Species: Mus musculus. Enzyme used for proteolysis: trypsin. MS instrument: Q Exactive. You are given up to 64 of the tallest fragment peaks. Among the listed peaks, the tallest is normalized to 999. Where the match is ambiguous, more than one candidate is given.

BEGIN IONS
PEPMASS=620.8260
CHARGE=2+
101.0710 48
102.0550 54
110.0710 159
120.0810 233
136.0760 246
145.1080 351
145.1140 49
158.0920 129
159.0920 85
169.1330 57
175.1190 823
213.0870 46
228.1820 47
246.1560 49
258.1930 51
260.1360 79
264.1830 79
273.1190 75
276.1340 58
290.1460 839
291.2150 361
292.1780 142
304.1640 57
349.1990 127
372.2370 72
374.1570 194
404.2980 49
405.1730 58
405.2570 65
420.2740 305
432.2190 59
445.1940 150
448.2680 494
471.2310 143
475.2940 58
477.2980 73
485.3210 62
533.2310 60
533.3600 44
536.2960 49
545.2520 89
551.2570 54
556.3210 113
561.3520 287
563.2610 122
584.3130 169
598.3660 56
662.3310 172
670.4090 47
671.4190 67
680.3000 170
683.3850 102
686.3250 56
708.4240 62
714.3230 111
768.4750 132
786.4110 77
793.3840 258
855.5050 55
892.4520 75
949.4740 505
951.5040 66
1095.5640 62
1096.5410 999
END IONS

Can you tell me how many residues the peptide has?
It contains 9 residues.

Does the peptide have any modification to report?
Yes. Present: an iTRAQ 4-plex tag on the N-terminus.

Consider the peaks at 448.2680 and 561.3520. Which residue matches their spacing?
It works out to 113.0840, which fits leucine or isoleucine (L/I) (residue mass 113.0841).

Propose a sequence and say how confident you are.
[iTRAQ4plex]-FGVLFQDDR 99%

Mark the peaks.
imm(Q) at 101.07, imm(F) at 120.08, intact tag at 145.11, y1-17 at 158.09, y1 at 175.12, a1 at 264.18, y2-17 at 273.12, internal FQ at 276.13, y2 at 290.15, b1 at 292.18, b2 at 349.20, y3 at 405.17, a3 at 420.27, b3 at 448.27, y4 at 533.23, a4 at 533.36, b4 at 561.35, y5 at 680.30, b5 at 708.42, y6 at 793.38, y7 at 892.45, y8 at 949.47, b7 at 951.50

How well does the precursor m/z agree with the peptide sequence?
The m/z calculates to 620.8258, so the error is +0.4 ppm.

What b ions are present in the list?
b1, b2, b3, b4, b5 and b7.

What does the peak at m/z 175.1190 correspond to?
m/z 175.1190 is due to y1, that is, the last residue (R), charge 1+.

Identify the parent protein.
Costars family protein ABRACL (Abracl, Q4KML4), residues 30 to 38.